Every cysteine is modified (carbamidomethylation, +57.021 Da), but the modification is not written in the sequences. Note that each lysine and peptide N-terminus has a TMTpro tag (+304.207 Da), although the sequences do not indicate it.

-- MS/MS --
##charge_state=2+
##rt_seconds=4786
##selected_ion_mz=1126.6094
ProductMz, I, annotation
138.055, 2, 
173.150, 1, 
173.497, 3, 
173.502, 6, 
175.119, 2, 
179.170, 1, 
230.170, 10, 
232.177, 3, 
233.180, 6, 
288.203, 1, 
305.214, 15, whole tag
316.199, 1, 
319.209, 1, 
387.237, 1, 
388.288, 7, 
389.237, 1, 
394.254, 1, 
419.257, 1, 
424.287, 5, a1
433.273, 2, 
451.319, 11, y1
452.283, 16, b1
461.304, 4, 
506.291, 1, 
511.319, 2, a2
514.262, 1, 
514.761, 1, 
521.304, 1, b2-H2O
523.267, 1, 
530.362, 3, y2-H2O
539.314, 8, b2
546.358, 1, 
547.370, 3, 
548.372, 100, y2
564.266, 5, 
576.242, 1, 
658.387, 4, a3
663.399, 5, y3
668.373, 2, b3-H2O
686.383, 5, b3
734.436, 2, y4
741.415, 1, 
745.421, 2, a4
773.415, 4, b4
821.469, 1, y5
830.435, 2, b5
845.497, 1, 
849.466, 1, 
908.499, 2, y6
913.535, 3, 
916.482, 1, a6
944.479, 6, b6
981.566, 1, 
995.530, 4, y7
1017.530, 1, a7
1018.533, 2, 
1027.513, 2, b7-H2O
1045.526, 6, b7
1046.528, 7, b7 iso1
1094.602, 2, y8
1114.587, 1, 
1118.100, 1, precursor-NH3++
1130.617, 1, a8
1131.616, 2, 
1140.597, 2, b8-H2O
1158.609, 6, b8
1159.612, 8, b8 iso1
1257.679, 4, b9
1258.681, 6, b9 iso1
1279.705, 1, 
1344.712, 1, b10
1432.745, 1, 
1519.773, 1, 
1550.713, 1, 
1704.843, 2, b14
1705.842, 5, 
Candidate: FSFSGNTLVSSSADPK
How sure: almost certain
Calculated monoisotopic mass: 2251.1982 Da; Error: +2.7 ppm; Intensity explained: 73%; Backbone bonds with an ion: 15 of 15; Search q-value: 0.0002; Neutral mass: 2251.204 Da; Residues whose order the peaks leave open: none

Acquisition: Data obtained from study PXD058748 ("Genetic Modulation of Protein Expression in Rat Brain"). The sample analysed here came from Rattus norvegicus. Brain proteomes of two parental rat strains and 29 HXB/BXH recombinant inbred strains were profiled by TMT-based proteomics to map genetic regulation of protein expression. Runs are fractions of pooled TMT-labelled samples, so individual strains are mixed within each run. Experimental condition: material: whole brain. enzyme=trypsin. Instrument used: Orbitrap Fusion. Fragmentation used: HCD.